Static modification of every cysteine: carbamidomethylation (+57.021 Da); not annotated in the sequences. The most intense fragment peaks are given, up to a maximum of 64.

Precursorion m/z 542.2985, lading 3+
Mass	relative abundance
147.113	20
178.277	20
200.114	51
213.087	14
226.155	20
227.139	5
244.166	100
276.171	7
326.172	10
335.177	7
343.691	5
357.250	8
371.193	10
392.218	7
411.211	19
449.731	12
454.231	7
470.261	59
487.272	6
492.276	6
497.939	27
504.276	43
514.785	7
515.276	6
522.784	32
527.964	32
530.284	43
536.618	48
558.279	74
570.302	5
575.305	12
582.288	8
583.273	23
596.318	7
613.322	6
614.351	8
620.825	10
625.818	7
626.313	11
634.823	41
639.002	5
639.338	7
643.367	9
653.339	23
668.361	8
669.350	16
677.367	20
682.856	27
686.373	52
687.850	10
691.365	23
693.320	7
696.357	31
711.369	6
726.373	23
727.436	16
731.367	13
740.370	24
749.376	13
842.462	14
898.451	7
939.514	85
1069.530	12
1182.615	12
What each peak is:
| m/z | ion |
|---|---|
| 147.113 | y1 |
| 244.166 | y2 |
| 357.250 | y3 |
| 614.351 | y5 |
| 727.436 | y6 |
| 842.462 | y7 |
| 939.514 | y8 |
| 470.261 | y8++ |
| 200.114 | b1 |
| 411.211 | b3 |
| 558.279 | b4 |
| 686.373 | b5 |
| 343.691 | b5++ |
| 392.218 | b6++ |
| 898.451 | b7 |
| 449.731 | b7++ |
| 570.302 | b9++ |
| 634.823 | b10++ |
| 691.365 | b11++ |
| 226.155 | y2-H2O |
| 227.139 | y2-NH3 |
| 668.361 | b5-H2O |
| 669.350 | b5-NH3 |
| 335.177 | b5-NH3++ |
| 625.818 | b10-H2O++ |
| 626.313 | b10-NH3++ |
| 682.856 | b11-NH3++ |
| 530.284 | a4 |
| 536.618 | parent-NH3+++ |
| 213.087 | internal PD |
| 276.171 | internal FK |
| 326.172 | internal PDI |
| 371.193 | internal IQE |
| 454.231 | internal PDIQ |
| 583.273 | internal PDIQE |
| 696.357 | internal PDIQEI |
Best hit: (+43.01)-RPNFKPDIQEIPK, highly likely
Formula: C73H117N21O21; Calculated mass: 1623.8733 Da; Share of listed intensity explained: 69%; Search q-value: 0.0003; Neutral mass: 1623.874 Da

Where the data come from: Species listed for the study: Homo sapiens and Mus musculus. PAC digest on HILIC beads (KingFisher) with trypsin; nanoLC on 25 cm Aurora C18 column, 70 min gradient; Orbitrap Fusion Lumos, DIA mode (45 windows). Conditions of this sample: genotype: JMJD5 wild type. Cleaved with trypsin. Fragmentation: HCD; instrument: Orbitrap Fusion Lumos.